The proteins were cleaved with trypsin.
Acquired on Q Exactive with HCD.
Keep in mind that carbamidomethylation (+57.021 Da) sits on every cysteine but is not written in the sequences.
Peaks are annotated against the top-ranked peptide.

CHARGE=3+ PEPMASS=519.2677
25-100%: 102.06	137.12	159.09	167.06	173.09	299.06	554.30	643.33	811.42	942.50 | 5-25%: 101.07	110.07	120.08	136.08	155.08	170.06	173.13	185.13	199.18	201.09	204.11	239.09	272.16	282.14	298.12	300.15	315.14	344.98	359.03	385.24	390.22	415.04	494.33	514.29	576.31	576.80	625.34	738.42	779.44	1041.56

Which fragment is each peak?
[(185.13, "y1 +R(+10.01)"), (272.16, "y2 +S"), (385.24, "y3 +I"), (514.29, "y4 +E"), (643.33, "y5 +E"), (779.44, "y6 +K(+8.01)"), (390.22, "y6²⁺"), (942.50, "y7 +Y"), (1041.56, "y8 +V"), (201.09, "b2 +AE"), (576.31, "y9-H2O²⁺"), (576.80, "y9-NH3²⁺"), (173.09, "a2"), (101.07, "Imm-Q"), (102.06, "Imm-E"), (136.08, "Imm-Y"), (159.09, "Imm-W")]

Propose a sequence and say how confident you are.
AEWQVYK(+8.01)EEISR(+10.01) (very strong)

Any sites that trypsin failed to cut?
No missed cleavages.

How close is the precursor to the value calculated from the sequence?
The calculated value is m/z 519.2672, and the resulting error is +1.0 ppm.

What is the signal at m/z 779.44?
m/z 779.44 = y6; the last 6 residues (KEEISR), charge 1+.

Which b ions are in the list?
b2.